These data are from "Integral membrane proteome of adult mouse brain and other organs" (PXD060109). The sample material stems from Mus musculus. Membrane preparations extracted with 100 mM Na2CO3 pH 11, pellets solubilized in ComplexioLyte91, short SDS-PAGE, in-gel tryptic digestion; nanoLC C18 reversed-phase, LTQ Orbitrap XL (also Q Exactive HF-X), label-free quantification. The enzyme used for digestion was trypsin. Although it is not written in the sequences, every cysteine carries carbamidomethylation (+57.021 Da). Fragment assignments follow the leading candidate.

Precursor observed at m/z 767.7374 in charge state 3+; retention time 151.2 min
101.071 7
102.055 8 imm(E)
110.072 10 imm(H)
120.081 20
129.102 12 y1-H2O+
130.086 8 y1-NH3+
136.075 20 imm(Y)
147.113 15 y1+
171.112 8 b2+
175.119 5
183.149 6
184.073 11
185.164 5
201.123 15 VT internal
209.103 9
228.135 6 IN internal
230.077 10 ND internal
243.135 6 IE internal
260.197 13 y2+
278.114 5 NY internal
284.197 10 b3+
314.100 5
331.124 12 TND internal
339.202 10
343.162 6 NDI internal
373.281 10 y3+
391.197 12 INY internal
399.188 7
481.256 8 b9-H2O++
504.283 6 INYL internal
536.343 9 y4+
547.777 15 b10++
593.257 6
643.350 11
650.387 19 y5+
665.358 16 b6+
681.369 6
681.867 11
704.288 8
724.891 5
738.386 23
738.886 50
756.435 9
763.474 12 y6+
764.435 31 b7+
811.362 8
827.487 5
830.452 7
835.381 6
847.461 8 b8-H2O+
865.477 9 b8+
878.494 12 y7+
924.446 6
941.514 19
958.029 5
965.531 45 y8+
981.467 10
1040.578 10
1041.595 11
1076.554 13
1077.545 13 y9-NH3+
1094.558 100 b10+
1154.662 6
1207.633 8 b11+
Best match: IGLLDH(ox)VTNDIESDINYLLK
Conf.: 70%